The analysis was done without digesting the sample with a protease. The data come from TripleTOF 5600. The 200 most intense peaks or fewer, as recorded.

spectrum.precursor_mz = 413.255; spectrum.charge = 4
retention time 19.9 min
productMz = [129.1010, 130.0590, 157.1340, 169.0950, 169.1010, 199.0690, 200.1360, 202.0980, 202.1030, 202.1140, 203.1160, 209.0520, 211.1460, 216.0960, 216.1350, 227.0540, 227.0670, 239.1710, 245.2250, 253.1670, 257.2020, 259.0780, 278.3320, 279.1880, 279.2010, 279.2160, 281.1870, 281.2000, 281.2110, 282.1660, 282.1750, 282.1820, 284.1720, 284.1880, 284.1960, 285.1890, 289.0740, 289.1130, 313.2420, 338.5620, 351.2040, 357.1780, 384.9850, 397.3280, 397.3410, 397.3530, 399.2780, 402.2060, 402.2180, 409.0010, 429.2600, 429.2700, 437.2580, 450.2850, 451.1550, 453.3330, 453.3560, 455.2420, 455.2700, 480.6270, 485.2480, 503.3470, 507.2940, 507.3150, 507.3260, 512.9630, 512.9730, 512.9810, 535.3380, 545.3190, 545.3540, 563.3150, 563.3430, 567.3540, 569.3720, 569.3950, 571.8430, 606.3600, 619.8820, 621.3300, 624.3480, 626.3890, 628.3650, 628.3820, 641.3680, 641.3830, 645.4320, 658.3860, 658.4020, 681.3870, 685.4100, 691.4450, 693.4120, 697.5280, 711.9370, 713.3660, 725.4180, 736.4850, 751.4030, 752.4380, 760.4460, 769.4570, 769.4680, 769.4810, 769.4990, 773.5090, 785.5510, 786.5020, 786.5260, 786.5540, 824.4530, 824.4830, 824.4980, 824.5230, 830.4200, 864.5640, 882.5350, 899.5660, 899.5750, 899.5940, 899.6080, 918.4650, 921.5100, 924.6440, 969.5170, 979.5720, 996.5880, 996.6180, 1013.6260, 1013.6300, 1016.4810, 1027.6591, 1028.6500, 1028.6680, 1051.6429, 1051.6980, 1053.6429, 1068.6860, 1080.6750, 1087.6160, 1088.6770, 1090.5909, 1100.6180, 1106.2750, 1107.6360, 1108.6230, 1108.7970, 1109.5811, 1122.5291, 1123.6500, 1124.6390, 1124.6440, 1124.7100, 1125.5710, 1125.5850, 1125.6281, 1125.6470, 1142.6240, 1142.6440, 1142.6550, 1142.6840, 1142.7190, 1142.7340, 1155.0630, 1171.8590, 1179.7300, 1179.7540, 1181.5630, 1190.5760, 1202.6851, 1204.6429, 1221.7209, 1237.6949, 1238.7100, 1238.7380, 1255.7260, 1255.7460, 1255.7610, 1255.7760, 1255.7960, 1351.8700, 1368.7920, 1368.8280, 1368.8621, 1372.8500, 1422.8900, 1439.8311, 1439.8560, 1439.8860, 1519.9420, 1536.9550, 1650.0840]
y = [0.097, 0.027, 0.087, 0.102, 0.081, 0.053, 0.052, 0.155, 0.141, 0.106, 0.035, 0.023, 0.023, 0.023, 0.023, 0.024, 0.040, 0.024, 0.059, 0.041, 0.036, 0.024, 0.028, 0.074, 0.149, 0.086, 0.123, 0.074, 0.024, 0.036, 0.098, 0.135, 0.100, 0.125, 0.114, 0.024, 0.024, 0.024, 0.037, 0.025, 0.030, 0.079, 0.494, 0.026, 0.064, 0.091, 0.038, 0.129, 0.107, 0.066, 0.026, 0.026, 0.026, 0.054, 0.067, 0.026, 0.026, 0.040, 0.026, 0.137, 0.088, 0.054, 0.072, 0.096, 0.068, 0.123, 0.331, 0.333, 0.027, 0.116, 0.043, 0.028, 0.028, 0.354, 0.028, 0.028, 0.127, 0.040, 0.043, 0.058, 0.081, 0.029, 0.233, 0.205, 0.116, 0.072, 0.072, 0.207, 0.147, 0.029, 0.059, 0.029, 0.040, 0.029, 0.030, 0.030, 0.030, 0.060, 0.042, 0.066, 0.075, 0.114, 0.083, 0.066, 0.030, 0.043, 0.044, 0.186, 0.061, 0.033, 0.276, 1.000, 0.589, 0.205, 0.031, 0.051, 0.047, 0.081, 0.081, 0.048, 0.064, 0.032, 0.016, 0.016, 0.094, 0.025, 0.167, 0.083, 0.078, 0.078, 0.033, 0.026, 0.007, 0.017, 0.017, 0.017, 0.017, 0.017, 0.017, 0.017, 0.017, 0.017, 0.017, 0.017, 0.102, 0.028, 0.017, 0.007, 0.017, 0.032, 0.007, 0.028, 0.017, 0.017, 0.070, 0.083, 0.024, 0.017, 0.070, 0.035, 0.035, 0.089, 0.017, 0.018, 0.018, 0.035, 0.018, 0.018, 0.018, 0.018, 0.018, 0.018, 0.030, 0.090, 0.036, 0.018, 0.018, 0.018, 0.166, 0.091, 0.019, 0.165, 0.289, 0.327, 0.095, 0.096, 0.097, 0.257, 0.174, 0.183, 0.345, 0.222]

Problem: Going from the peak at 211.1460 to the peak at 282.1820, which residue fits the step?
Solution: Here the gap is 71.0360, a match for alanine (A) with its residue mass of 71.0371.

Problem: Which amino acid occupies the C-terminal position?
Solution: It is asparagine (N).

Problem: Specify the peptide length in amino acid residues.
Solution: It contains 14 residues.

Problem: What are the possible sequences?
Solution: LPALLENLKLRKQN - 0.99

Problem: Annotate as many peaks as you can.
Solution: 211.1460 is b2, 282.1820 is b3, 357.1780 is internal-LEN, 384.9850 is y13^4+, 409.0010 is p-17^4+, 450.2850 is y7^2+, 480.6270 is y12^3+, 507.3150 is y8^2+, 512.9810 is y13^3+, 545.3190 is y4, 563.3150 is y9-17^2+, 571.8430 is y9^2+, 619.8820 is y10-17^2+, 628.3820 is y10^2+, 641.3680 is y5-17, 658.4020 is y5, 711.9370 is y12-17^2+, 760.4460 is y13-17^2+, 769.4680 is y6-17, 786.5020 is y6, 882.5350 is y7-17, 899.5750 is y7, 996.5880 is y8-17, 1013.6260 is y8, 1088.6770 is b10-17, 1124.6390 is y9-18, 1125.6281 is y9-17, 1142.6440 is y9, 1238.7100 is y10-17, 1255.7760 is y10, 1368.8280 is y11, 1372.8500 is b12-17, 1422.8900 is y12-17, 1439.8560 is y12, 1519.9420 is y13-17, 1536.9550 is y13